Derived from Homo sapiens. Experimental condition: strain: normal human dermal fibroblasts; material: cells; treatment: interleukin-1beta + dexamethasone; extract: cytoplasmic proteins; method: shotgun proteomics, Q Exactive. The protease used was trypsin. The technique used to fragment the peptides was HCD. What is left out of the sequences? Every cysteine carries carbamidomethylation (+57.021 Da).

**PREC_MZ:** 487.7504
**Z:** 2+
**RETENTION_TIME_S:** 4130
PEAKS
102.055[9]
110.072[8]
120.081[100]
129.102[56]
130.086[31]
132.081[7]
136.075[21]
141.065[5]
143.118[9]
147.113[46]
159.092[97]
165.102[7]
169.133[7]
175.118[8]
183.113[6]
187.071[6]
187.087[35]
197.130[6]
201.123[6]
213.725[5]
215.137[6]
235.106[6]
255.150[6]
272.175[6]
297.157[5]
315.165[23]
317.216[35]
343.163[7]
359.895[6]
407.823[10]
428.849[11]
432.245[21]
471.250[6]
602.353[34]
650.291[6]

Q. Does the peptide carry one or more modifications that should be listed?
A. Yes, this peptide carries deamidation on N6.

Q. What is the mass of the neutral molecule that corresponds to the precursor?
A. (m/z − 1.00728) × 2 = 973.486 Da.

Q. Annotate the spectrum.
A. y(1) +K 147.113 | y(3) +GI 317.216 | y(4) +N[+0.9840] 432.245 | y(6) +IG 602.353 | b(2) +EG 187.071 | y(1)-H2O 129.102 | y(1)-NH3 130.086 | a(1) 102.055 | IGN[+0.9840]G internal 343.163 | imm(W) 159.092

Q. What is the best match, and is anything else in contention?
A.
#1 EGWIGN[+0.9840]GIK | high

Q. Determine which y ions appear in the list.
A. y1, y3, y4 and y6.

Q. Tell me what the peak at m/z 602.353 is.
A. The m/z 602.353 peak is y(6), meaning the last 6 residues (IGNGIK), charge 1+.

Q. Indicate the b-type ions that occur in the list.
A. b2.